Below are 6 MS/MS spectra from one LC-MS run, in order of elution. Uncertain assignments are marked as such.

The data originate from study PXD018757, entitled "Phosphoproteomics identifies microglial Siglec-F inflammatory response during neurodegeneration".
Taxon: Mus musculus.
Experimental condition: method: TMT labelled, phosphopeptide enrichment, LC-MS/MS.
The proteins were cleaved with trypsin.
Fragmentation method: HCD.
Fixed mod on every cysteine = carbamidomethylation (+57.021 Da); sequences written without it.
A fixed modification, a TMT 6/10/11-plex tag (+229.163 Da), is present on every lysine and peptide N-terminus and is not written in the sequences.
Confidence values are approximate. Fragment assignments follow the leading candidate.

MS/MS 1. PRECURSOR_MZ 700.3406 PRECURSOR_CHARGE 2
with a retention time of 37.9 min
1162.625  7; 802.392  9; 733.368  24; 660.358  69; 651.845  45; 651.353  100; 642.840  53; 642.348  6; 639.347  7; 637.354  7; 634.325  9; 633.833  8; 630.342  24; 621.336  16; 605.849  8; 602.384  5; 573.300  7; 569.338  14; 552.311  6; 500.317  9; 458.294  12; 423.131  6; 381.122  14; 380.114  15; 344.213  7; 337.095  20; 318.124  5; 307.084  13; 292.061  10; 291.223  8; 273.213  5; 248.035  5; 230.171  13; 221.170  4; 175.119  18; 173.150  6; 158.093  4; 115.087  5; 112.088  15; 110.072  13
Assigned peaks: y1 +R (175.12); y6 (733.37); b1 +N (344.21); b2 +R (500.32); y1-NH3 (158.09); y2-NH3 (318.12); y7-H3PO4 (802.39); b3-H3PO4 (569.34); prec-H3PO4^2 (651.35); Imm-R-NH3 (112.09); intact tag (230.17)
ID: NRS(+79.97)PTLSCR
How sure: 0.99
Cleavages seen: 4 of 8

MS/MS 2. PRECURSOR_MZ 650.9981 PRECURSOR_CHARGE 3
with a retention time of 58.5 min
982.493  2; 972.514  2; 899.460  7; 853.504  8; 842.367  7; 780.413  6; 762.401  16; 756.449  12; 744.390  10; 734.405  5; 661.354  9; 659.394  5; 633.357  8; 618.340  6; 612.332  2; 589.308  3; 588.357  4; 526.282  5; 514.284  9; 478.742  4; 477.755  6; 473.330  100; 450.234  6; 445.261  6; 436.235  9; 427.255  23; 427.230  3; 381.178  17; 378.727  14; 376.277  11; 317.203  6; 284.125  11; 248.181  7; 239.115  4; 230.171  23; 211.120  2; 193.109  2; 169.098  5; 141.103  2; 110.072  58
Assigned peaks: y1 +K (376.28); y2 +P (473.33); y3 +D (588.36); y4 +A (659.39); y5 +P (756.45); y5^2 (378.73); y6 +P (853.50); y6^2 (427.26); b1 +S (317.20); b2 +Q (445.26); b3-H3PO4 (514.28); b4-H3PO4 (661.35); b5-H3PO4 (762.40); b5-H2O (842.37); b6-H3PO4 (899.46); b6-H3PO4^2 (450.23); prec-H3PO4^3 (618.34); int PA-CO (141.10); int PA (169.10); int TH-CO (211.12); int TH (239.12); int PAD (284.13); int PPAD (381.18); Imm-H (110.07); intact tag (230.17)
ID: SQS(+79.97)FTHTPPADPK
How sure: 0.98
Cleavages seen: 8 of 12

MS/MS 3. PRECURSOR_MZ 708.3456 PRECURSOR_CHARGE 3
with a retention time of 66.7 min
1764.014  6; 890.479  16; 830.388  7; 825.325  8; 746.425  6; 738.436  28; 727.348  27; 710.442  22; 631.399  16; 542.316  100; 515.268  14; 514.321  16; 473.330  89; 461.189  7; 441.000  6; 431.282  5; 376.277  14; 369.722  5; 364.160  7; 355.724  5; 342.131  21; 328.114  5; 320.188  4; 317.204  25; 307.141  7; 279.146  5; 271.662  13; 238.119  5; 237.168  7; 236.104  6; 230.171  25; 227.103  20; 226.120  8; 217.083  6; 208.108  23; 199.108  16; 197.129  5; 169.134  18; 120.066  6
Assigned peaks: y1 +K (376.28); y2 +P (473.33); y2^2 (237.17); y4 +GT (631.40); y5 +D (746.43); y7 +GS (890.48); b1 +S (317.20); b3 +PQ (542.32); b5 +PV (738.44); a3 (514.32); a5 (710.44); int PV-CO (169.13); int PV (197.13); int TP (199.11); int PQ (226.12); intact tag (230.17)
ID: SPQPVCS(+79.97)PAGSDGTPK
How sure: 0.99
Cleavages seen: 8 of 15

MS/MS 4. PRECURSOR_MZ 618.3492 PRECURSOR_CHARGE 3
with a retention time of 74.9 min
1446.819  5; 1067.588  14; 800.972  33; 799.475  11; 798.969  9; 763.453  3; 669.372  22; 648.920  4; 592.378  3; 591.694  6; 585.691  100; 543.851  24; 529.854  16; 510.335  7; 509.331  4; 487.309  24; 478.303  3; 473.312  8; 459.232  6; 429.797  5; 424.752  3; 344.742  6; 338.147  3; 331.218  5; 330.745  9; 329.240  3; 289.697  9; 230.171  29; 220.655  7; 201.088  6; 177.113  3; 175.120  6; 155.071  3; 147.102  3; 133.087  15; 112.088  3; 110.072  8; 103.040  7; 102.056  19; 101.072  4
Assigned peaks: y1 +R (175.12); b1 +T (331.22); b2^2 +K (344.74); b5^2 +PTS (487.31); b6^2 +L (543.85); b7^2 +P (592.38); b8^2 +I (648.92); y4-H3PO4 (459.23); y6-H3PO4 (669.37); y10-H3PO4 (1067.59); b5-H2O^2 (478.30); prec-H3PO4^3 (585.69); Imm-Q (101.07); Imm-R-NH3 (112.09); intact tag (230.17)
ID: TKPTSLPISQS(+79.97)R
How sure: 0.60
Other possibilities: TKPTSLPIS(+79.97)QSR [0.35]
The peaks do not settle the modification site.

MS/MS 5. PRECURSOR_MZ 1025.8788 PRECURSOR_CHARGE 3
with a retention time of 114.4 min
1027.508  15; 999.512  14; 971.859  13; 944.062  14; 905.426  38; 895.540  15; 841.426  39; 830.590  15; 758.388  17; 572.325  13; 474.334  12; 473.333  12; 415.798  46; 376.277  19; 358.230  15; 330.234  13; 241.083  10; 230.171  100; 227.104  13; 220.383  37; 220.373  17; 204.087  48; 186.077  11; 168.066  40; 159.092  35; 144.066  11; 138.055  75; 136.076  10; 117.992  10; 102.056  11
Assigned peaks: y1 +K (376.28); y3 +PK (830.59); y3^2 (415.80); b1 +Q (358.23); b3 +VD (572.33); b5 +EG (758.39); b6 +M(+15.99) (905.43); y12-H3PO4^2 (895.54); y13-H3PO4^2 (944.06); b6-CH4SO (841.43); b7-CH4SO (1027.51); a1 (330.23); Imm-E (102.06); Imm-W (159.09); intact tag (230.17)
ID: QVDEGM(+15.99)WPPPNNLLNQS(+79.97)PKK
How sure: 0.90
Cleavages seen: 6 of 19

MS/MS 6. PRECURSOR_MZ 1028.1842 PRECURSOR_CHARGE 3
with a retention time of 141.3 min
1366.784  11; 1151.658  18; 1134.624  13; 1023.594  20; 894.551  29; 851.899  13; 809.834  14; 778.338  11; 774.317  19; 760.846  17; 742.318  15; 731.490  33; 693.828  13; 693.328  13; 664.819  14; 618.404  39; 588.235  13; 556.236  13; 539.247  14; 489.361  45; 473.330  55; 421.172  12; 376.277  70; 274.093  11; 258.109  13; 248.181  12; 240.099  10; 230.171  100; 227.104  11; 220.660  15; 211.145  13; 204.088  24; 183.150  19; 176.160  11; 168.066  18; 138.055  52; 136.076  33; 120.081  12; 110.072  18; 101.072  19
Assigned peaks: y1 +K (376.28); y2 +L (489.36); y3 +E (618.40); y4 +L (731.49); y5 +Y (894.55); y6 +E (1023.59); y7 +Q (1151.66); b8^2 (588.24); b12^2 (774.32); b13^2 +A (809.83); y7-NH3 (1134.62); b8-H3PO4^2 (539.25); b13-H3PO4^2 (760.85); int QE-H2O (240.10); int QE (258.11); int QEY (421.17); Imm-Q (101.07); Imm-Y (136.08); intact tag (230.17)
ID: ARSM(+15.99)DSS(+79.97)DLSDGAVTLQEYLELK
How sure: 0.40
Other possibilities: ARSM(+15.99)DS(+79.97)SDLSDGAVTLQEYLELK [0.30]; ARS(+79.97)M(+15.99)DSSDLSDGAVTLQEYLELK [0.15]
The peaks do not settle the modification site.